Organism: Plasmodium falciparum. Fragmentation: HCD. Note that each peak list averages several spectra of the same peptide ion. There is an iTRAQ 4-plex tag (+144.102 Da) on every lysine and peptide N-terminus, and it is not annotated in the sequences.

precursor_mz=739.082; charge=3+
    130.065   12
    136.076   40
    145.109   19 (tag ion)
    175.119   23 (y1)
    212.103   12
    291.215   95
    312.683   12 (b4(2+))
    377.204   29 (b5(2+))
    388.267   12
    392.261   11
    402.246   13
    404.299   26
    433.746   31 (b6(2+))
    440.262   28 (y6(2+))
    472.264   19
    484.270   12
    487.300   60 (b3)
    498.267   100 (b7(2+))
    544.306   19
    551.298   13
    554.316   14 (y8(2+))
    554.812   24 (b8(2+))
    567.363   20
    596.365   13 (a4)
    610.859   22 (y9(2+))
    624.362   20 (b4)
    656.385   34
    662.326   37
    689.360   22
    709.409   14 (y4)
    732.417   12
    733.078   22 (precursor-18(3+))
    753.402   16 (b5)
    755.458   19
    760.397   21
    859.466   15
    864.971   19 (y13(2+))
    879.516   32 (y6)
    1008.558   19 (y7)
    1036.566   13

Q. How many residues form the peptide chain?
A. Length: 16 residues.

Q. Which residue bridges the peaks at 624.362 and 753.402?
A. A residue mass of 129.043, that of glutamate (E), matches the observed gap of 129.040.

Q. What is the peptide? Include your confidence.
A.
1. TLQHELEIVEGIKFDR (prob. 0.99)